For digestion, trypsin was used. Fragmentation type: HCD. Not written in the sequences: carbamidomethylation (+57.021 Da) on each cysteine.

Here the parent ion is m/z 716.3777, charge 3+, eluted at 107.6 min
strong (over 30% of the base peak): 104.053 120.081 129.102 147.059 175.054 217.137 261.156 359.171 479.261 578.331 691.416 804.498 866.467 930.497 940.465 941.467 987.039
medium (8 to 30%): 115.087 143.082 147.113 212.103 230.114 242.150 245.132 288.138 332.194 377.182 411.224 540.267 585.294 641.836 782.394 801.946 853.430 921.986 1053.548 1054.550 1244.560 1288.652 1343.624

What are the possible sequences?
1. [Carbamyl]-MLQEDELRDAVLLVFANK 0.99

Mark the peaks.
y1+ 147.113
y2+ 261.156
y3+ 332.194
y4+ 479.261
y5+ 578.331
y6+ 691.416
y7+ 804.498
y14++ 801.946
y15++ 866.467
y16++ 930.497
y17++ 987.039
b1+ 175.054
b2+ 288.138
b10+ 1244.560
b11+ 1343.624
y1-H2O+ 129.102
y16-NH3++ 921.986
a1+ 147.059
internal LQ 242.150
immonium M 104.053
immonium F 120.081

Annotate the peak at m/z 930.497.
m/z 930.497 = y16++; the last 16 residues (QEDELRDAVLLVFANK), charge 2+.

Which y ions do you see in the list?
y1, y2, y3, y4, y5, y6, y7, y14, y15, y16 and y17.

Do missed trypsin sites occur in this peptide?
The missed-cleavage count is 1, with no cut after R8.